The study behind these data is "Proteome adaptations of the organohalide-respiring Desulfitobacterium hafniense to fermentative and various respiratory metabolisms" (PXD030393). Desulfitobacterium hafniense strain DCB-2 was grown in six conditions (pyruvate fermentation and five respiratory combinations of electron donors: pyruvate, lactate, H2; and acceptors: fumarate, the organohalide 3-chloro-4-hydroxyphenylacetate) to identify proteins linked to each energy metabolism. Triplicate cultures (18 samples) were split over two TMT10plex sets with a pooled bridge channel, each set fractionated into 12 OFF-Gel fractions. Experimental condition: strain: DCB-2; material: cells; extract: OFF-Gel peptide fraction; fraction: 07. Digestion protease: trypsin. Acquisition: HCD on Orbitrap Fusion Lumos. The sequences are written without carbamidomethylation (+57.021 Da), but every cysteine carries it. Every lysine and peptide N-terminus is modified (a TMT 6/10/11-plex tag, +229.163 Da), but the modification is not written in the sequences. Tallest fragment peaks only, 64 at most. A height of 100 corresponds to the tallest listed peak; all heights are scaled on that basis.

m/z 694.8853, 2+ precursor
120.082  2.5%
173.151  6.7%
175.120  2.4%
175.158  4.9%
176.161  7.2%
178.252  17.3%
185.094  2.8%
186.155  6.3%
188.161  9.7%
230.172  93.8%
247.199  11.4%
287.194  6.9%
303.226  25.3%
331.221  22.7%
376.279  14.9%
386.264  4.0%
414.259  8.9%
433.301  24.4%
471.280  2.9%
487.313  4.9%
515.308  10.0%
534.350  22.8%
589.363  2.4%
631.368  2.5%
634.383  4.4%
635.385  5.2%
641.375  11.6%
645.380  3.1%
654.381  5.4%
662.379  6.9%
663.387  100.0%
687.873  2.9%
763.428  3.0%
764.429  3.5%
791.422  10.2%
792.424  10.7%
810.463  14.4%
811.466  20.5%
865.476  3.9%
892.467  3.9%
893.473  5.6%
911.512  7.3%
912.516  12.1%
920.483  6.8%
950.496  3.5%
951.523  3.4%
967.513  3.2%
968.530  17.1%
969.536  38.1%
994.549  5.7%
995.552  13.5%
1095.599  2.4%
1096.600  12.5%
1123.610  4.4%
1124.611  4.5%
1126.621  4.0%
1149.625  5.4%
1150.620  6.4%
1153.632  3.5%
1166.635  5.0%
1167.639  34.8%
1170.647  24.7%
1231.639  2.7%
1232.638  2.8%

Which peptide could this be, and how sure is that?
TM(+15.99)TFQ(+0.98)TGK [firm, 99%]

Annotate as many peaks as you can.
y1 (376.28), y2 (433.30), y3 (534.35), y4 (663.39), y5 (810.46), y6 (911.51), b1 (331.22), y4-H2O (645.38), y7-CH4SO (994.55), b2-CH4SO (414.26), b3-CH4SO (515.31), b4-CH4SO (662.38), b5-CH4SO (791.42), b6-CH4SO (892.47), a1 (303.23), Imm-F (120.08), whole tag (230.17)

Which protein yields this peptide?
Polyribonucleotide nucleotidyltransferase (pnp, B8FR00), residues 16 to 23.

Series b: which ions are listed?
b1.

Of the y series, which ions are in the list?
y1, y2, y3, y4, y5 and y6.